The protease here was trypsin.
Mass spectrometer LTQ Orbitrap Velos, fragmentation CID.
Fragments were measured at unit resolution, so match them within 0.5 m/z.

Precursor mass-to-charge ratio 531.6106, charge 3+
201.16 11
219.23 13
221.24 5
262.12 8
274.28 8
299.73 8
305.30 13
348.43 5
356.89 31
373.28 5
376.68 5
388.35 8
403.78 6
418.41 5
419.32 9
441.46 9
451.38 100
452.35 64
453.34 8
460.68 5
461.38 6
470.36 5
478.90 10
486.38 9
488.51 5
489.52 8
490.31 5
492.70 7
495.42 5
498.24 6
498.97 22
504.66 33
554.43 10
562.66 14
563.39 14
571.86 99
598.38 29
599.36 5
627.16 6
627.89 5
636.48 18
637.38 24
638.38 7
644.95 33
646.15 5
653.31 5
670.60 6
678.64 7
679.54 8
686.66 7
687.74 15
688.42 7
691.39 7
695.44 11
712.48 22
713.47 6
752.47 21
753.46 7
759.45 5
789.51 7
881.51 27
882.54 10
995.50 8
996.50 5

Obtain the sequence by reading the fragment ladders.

From precursor m/z 531.6106 and charge 3+, the neutral mass comes to 1591.810 Da.

The y-ion series, read from the C-terminus, with a start of 19.018 (water plus a proton):
y1 451.38: +432.36 = K(+304.21)
y2 598.38: +147.00 = a mass that would fit F, or M(+15.99)
y3 712.48: +114.10 = N
Last y ion to whole peptide (MH+): 880.34 = a stretch of undetermined residues

b ions in order from the N-terminus, measured from a proton (1.007):
b ion 637.38: +636.37 = a stretch of undetermined residues
b ion 752.47: +115.09 = D
b ion 881.51: +129.04 = E
b ion 995.50: +113.99 = N
Final b -> MH+ less water: 579.31 = a gap, perhaps F + K(+304.21), or K(+304.21) + M(+15.99)

Result: {636.37}DEN{147.00}K(+304.21), incomplete where a mass is shown.

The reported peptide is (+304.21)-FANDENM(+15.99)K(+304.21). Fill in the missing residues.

(+304.21)-FAN weighs 636.354, for the gap of 636.37.
M(+15.99) weighs 147.035, for the gap of 147.00.
Peptide mass: 1591.813 Da (calculated).

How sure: near certain, 99%
Matched peaks: 299.73 (y2(2+)), 356.89 (y3(2+)), 441.46 (b5(2+)), 451.38 (y1), 478.90 (y5(2+)), 495.42 (a2), 598.38 (y2), 599.36 (y2 M+1), 637.38 (b3), 638.38 (b3 M+1), 695.44 (y3-NH3), 712.48 (y3), 713.47 (y3 M+1), 752.47 (b4), 753.46 (b4 M+1), 881.51 (b5), 882.54 (b5 M+1), 995.50 (b6), 996.50 (b6 M+1)